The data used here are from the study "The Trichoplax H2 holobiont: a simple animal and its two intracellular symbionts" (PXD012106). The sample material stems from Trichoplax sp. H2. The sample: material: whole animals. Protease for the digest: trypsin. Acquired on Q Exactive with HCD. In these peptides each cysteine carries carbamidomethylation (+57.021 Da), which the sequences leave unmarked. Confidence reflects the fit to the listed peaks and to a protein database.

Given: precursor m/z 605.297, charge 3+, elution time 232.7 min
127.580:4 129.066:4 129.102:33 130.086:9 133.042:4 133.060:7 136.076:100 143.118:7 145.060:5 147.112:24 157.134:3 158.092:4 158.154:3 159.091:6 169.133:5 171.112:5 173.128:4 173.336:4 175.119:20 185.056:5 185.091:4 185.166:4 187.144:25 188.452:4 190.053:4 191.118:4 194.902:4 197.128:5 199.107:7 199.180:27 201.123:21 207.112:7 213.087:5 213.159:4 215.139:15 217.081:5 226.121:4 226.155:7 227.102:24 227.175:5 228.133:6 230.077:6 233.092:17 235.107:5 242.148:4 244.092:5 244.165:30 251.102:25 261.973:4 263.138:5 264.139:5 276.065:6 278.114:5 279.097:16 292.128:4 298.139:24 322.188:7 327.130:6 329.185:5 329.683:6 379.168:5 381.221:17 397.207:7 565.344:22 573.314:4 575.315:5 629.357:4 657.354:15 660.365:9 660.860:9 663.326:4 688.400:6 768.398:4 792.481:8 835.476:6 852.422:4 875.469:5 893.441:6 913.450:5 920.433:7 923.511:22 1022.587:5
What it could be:
1. YDTDPEAVMNIALHPK - 0.99
Modified residues: none | Elemental formula: C80H124N20O26S | Calculated mass: 1812.8716 Da | Matched intensity: 46% | Backbone bonds with an ion: 9 of 15 | Protein match: Uncharacterized protein (TRIADDRAFT_64094, B3S197)
Matched peaks:
imm Y	136.08
y1-18	129.10
y2	244.17
a2	251.10
y1	147.11
PEA internal	298.14
y5	565.34
y8	923.51
y3	381.22
b2	279.10
y1-17	130.09
y12(2+)	660.37
y7	792.48
PEAV internal	397.21
y2-18	226.16
ALH internal	322.19
y9	1022.59
y14(2+)	768.40
y3(2+)	191.12